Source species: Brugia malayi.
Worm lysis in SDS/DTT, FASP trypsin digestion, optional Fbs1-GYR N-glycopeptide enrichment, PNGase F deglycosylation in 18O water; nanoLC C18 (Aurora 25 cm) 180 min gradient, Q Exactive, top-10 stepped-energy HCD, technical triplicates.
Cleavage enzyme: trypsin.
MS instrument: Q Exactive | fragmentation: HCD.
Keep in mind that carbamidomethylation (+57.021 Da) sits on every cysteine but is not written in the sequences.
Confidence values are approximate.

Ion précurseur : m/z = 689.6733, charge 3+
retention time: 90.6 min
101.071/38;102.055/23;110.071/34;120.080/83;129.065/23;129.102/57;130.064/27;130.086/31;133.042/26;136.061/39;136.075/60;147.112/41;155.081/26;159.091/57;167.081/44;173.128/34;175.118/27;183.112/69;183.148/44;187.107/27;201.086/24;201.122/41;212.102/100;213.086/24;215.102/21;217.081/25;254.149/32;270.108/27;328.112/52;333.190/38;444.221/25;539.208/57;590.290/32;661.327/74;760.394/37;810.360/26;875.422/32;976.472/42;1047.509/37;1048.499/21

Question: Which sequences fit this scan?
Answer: LSAPNPDDPLATDVAEQWK
How sure: confident

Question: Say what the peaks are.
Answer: 101.071 = imm. Q, 102.055 = imm. E, 129.102 = y1-18, 130.086 = y1-17, 147.112 = y1, 159.091 = imm. W, 173.128 = a2, 183.112 = b2-18, 187.107 = int. DV-28, 201.086 = int. AE, 201.122 = b2, 212.102 = int. PN, 213.086 = int. PD, 215.102 = int. DV, 217.081 = int. TD, 254.149 = b3-18, 328.112 = int. PDD, 333.190 = y2, 444.221 = y3-17, 539.208 = int. PNPDD, 590.290 = y4, 661.327 = y5, 760.394 = y6, 810.360 = b8, 875.422 = y7, 976.472 = y8, 1047.509 = y9

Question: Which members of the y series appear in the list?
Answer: y1, y2, y4, y5, y6, y7, y8 and y9.

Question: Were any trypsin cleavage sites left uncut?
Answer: Missed cleavages: none.